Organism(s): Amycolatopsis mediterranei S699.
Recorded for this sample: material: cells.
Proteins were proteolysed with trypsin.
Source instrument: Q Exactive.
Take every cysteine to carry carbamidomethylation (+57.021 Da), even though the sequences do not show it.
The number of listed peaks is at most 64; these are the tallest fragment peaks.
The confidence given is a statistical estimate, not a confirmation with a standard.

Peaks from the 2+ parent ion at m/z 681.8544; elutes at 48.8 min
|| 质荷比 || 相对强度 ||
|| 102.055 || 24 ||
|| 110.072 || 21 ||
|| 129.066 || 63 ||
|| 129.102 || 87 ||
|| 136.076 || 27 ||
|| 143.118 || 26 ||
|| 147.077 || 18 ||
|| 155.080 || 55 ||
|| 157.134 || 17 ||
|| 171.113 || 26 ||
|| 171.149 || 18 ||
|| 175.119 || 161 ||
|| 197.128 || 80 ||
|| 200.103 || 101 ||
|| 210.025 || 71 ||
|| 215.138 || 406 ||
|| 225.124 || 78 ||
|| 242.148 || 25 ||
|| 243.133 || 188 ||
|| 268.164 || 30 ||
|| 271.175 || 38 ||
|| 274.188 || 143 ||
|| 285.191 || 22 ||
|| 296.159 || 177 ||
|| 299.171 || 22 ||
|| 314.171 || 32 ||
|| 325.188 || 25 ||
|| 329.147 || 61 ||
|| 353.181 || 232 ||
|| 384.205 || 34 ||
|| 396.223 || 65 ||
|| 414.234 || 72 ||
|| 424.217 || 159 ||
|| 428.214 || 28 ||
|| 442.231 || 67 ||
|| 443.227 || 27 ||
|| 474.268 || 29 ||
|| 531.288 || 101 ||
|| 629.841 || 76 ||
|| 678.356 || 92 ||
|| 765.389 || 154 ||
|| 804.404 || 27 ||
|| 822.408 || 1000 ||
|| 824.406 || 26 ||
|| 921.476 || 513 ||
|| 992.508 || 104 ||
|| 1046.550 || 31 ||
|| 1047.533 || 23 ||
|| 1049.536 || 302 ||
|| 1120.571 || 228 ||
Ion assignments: y1 175.119, y2 274.188, y4 474.268, y5 531.288, y6 678.356, y7 765.389, y8 822.408, y9 921.476, y10 992.508, y11 1049.536, y12 1120.571, b2 243.133, b3 314.171, b5 442.231, y8-H2O 804.404, b2-H2O 225.124, b3-H2O 296.159, b4-H2O 353.181, b5-H2O 424.217, a1 102.055, a2 215.138, a5 414.234, int AG 129.066, int AV-CO 143.118, int AV 171.113, int AGA 200.103, int LAG 242.148, int AGAV 299.171
ID: ELAGAVGSFGAEVR (confidence 99%)
Molecular formula: C59H95N17O20
Theoretical neutral mass: 1361.6939 Da
Error: +0.2 ppm
Backbone bonds with an ion: 11 of 13
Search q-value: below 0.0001
Organism: Amycolatopsis mediterranei
Observed mass: 1361.694 Da
Order taken from the database: E1-L2, A11-E12